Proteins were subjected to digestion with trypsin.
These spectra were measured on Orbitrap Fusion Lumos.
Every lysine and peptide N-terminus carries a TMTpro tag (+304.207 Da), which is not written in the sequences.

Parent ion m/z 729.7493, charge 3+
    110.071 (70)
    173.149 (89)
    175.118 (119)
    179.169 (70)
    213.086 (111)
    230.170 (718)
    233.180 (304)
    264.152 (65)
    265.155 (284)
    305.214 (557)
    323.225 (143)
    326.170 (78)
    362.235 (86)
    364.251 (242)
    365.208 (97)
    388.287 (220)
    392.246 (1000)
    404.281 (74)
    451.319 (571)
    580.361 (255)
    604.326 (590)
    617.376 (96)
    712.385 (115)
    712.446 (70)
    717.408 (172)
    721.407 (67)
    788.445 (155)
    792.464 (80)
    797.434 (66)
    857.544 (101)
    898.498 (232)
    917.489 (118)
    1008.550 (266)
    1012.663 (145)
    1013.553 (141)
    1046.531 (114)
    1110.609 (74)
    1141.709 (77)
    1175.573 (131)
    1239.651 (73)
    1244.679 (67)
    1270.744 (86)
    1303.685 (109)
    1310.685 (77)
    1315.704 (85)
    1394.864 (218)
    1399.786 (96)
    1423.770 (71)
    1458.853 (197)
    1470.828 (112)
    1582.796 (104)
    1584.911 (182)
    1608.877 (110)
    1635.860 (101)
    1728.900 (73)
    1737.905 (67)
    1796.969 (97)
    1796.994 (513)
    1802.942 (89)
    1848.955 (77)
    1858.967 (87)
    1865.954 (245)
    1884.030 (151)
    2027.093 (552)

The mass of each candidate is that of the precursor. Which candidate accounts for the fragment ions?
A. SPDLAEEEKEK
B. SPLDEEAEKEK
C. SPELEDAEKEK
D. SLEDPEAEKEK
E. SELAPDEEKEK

A, namely SPDLAEEEKEK.

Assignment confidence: 99%
Marked peaks: y1 (451.32); y2 (580.36); y3 (1012.66); y4 (1141.71); y5 (1270.74); y6 (1399.79); y7 (1470.83); y8^2 (792.46); y10^2 (898.50); b1 (392.25); b3 (604.33); b4 (717.41); b5 (788.45); b6 (917.49); b7 (1046.53); b8 (1175.57); a1 (364.25); PDL internal (326.17); tag ion (305.21)